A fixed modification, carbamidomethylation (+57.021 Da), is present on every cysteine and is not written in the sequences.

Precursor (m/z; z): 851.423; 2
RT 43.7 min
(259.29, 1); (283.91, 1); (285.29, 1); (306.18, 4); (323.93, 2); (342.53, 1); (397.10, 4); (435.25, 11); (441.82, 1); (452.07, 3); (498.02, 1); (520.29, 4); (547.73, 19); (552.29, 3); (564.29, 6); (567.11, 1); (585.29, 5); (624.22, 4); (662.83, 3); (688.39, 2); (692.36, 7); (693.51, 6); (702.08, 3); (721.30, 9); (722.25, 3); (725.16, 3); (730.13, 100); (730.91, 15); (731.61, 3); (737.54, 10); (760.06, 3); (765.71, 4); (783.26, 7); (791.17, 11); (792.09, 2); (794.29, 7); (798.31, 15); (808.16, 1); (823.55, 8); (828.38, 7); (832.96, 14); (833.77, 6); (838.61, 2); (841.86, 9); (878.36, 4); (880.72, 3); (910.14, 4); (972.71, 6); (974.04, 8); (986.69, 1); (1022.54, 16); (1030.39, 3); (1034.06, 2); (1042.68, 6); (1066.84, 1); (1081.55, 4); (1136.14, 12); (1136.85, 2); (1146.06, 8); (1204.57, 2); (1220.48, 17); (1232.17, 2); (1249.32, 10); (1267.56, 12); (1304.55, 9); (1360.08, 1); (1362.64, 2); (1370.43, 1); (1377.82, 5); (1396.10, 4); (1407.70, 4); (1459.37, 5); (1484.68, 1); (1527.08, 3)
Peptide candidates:
1. ELPLLNESLEEEMR - very high
Molecular formula: C72H120N18O27S
Share of listed intensity explained: 35%
Bonds covered: 6 of 13
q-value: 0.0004
Protein: Chorismate synthase (aroC, A0A2T5IN05)
Identified fragments: [(306.18, "y2"), (435.25, "y3 or b4-18"), (564.29, "y4"), (721.30, "y12-18^2"), (730.13, "y12^2"), (878.36, "b8-18"), (1022.54, "y8"), (1249.32, "y10"), (1267.56, "b11")]

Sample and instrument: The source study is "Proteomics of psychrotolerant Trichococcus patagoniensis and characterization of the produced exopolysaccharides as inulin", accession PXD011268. Species sampled: Trichococcus patagoniensis. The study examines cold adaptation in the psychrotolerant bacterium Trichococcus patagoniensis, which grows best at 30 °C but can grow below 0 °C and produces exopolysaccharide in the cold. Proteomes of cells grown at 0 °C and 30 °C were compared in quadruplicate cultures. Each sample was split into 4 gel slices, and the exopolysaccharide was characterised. Recorded for this sample: strain: DSM 18806T; material: cells; treatment: growth at 30 °C; extract: French press lysate, in-gel tryptic digest; fraction: gel slice c. The protein sample was treated with trypsin for digestion. The fragmentation method was CID, and the measurements were made on LTQ Orbitrap. Fragment m/z values are accurate only to about 0.5.